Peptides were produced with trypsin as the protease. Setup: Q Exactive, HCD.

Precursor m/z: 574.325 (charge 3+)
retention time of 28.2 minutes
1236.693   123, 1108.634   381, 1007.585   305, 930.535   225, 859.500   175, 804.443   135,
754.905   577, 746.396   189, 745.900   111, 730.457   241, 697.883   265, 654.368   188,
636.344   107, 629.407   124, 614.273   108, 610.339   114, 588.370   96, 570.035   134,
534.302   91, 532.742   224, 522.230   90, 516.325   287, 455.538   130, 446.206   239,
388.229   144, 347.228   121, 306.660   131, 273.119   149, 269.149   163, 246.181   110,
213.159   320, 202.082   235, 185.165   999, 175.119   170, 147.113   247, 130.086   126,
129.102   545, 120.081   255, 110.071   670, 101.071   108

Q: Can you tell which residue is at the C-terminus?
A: It is lysine (K).

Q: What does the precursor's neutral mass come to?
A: 1719.953 Da, calculated as (m/z − 1.00728) × 3.

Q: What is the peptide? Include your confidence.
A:
1. IVNSAQTGSFKQLTVK - secure

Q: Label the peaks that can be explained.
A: {"147.11": "y1", "246.18": "y2", "347.23": "y3", "588.37": "y5", "1007.59": "y9", "1108.63": "y10", "1236.69": "y11", "654.37": "y12^2+", "697.88": "y13^2+", "754.91": "y14^2+", "804.44": "y15^2+", "213.16": "b2", "129.10": "y1-18", "130.09": "y1-17", "610.34": "y11-17^2+", "745.90": "y14-18^2+", "746.40": "y14-17^2+", "185.17": "a2", "202.08": "int(NS)", "273.12": "int(NSA)", "101.07": "immonium Q", "120.08": "immonium F"}